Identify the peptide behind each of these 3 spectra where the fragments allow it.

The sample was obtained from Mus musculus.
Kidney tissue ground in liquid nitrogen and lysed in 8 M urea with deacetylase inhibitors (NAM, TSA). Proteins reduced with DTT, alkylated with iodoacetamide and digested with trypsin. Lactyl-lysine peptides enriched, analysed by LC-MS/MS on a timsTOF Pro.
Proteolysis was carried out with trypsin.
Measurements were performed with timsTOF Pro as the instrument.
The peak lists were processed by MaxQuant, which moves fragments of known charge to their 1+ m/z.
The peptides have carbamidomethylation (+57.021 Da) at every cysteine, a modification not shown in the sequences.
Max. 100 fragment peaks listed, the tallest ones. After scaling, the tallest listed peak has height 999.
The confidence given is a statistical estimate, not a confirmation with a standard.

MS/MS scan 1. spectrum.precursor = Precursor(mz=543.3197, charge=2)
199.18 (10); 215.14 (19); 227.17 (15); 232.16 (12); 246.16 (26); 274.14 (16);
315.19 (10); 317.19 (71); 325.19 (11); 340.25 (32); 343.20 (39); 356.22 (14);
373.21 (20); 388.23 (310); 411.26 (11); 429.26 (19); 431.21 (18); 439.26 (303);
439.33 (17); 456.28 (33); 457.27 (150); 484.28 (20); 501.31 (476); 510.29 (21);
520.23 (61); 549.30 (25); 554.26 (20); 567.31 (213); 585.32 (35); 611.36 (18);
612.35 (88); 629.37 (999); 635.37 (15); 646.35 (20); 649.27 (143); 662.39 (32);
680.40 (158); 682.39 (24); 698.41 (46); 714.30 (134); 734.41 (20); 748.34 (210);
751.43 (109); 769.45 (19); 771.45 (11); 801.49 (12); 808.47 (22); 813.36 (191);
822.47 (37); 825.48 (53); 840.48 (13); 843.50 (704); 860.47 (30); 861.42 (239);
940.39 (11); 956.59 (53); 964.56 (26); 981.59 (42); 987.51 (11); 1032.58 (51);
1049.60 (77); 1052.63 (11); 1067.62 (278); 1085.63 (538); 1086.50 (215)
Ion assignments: 246.16 -> y2+ +AR, 317.19 -> y3+ +A, 388.23 -> y4+ +A, 501.31 -> y5+ +L, 629.37 -> y6+ +Q, 315.19 -> y6++, 843.50 -> y7+ +K(hib), 956.59 -> y8+ +L, 457.27 -> b3+ +ELK(hib), 585.32 -> b4+ +Q, 698.41 -> b5+ +L, 769.45 -> b6+ +A, 840.48 -> b7+ +A, 612.35 -> y6-NH3+, 439.26 -> b3-H2O+, 567.31 -> b4-H2O+, 680.40 -> b5-H2O+, 751.43 -> b6-H2O+, 822.47 -> b7-H2O+, 215.14 -> a2+, 1085.63 -> precursor+, 343.20 -> internal-K(hib)Q, 456.28 -> internal-LK(hib)Q
Sequences that fit:
1. ELK(hib)QLAAAR (0.90)
Chemical formula: C47H84N14O15
Calculated mass: 1084.6241 Da
Intensity explained: 67%
Bond coverage: 7 of 8
Protein: Spectrin alpha chain, non-erythrocytic 1 (Sptan1, P16546)

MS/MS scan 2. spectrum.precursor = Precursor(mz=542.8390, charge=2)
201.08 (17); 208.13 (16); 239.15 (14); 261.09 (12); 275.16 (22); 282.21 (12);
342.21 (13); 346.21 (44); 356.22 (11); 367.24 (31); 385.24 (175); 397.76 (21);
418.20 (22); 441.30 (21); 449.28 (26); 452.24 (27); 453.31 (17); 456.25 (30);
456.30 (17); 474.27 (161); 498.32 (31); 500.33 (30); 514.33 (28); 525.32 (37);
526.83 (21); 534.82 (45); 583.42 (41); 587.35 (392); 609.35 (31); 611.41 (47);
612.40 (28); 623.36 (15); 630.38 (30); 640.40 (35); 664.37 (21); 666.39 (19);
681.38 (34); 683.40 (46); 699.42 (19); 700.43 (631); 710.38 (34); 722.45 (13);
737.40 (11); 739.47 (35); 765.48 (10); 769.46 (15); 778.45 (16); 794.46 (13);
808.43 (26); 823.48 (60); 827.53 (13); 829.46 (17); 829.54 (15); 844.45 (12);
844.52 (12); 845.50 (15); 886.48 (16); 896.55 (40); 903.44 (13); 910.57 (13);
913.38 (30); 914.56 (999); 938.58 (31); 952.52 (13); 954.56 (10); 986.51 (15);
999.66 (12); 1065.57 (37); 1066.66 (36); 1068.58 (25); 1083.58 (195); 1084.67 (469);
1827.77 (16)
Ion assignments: 346.21 -> y3+ +AQK, 474.27 -> y4+ +Q, 587.35 -> y5+ +L, 700.43 -> y6+ +L, 914.56 -> y7+ +K(hib), 514.33 -> y8++ +I, 385.24 -> b3+ +GIK(hib), 611.41 -> b5+ +LL, 739.47 -> b6+ +Q, 938.58 -> b8+ +AQ, 456.25 -> y4-H2O+, 683.40 -> y6-NH3+, 367.24 -> b3-H2O+, 722.45 -> b6-NH3+, 583.42 -> a5+, 910.57 -> a8+, 1084.67 -> precursor+
Sequences that fit:
1. GIK(hib)LLQAQK (0.90)
Chemical formula: C49H89N13O14
Calculated mass: 1083.6652 Da
Intensity explained: 70%
Bond coverage: 7 of 8
Protein: Spectrin alpha chain, non-erythrocytic 1 (Sptan1, P16546)

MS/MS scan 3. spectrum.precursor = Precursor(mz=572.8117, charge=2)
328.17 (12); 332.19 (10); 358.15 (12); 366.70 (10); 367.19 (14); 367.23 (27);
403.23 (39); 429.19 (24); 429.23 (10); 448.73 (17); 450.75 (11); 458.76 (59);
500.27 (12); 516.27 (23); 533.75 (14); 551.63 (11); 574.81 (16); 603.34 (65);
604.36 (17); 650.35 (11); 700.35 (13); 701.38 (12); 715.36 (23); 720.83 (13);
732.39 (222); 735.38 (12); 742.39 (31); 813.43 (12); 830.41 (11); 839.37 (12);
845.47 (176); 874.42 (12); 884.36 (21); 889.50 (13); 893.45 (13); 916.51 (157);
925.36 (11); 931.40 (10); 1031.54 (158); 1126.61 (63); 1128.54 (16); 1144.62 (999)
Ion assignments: 332.19 -> y3+ +GQK, 403.23 -> y4+ +A, 603.34 -> y5+ +K(lac), 732.39 -> y6+ +E, 366.70 -> y6++, 845.47 -> y7+ +L, 916.51 -> y8+ +A, 458.76 -> y8++, 1031.54 -> y9+ +D, 516.27 -> y9++, 742.39 -> b6+, 813.43 -> b7+ +A, 715.36 -> y6-NH3+, 1144.62 -> precursor+
Sequences that fit:
1. IDALEK(lac)AGQK (0.75)